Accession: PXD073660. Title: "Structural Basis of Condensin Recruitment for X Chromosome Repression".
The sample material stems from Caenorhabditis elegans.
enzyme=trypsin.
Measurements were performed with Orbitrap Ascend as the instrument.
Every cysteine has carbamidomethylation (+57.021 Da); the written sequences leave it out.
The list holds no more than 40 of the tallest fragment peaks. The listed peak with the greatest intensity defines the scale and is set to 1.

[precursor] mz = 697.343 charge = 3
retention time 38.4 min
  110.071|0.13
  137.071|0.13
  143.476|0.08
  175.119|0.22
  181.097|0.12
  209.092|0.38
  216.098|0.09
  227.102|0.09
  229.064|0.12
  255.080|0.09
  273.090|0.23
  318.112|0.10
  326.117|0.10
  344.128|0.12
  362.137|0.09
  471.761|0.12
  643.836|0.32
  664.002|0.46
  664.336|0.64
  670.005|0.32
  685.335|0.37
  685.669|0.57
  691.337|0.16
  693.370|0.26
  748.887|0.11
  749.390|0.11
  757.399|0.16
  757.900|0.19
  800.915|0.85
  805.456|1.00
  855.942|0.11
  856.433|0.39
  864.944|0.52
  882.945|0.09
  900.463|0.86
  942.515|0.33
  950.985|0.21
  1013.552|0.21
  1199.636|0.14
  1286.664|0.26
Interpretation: [+42.0106]-M[+15.9949]TAQSQVSWAHPEYIKR
Confidence: 0.90
Alternative assignments: none found
Share of listed intensity explained: 67% | Protein match: Zinc finger protein sdc-3 (sdc-3, P34706) | Protein positions: 1964-1980 | Precursor neutral mass: 2089.007 Da
Ions assigned:
110.071 → immonium H
175.119 → y_1
216.098 → internal QS
227.102 → b_2-CH4SO
273.090 → b_2-H2O
344.128 → b_3-H2O
362.137 → b_3
471.761 → y_7^2+
643.836 → y_10^2+
691.337 → precursor-H2O^3+
693.370 → y_11^2+
748.887 → y_12-NH3^2+
749.390 → y_12-NH3^2+ 13C
757.399 → y_12^2+
757.900 → y_12^2+ 13C
800.915 → y_13^2+
805.456 → y_6
855.942 → y_14-H2O^2+
856.433 → y_14-NH3^2+
864.944 → y_14^2+
900.463 → y_15^2+
942.515 → y_7
950.985 → y_16^2+
1013.552 → y_8
1199.636 → y_9
1286.664 → y_10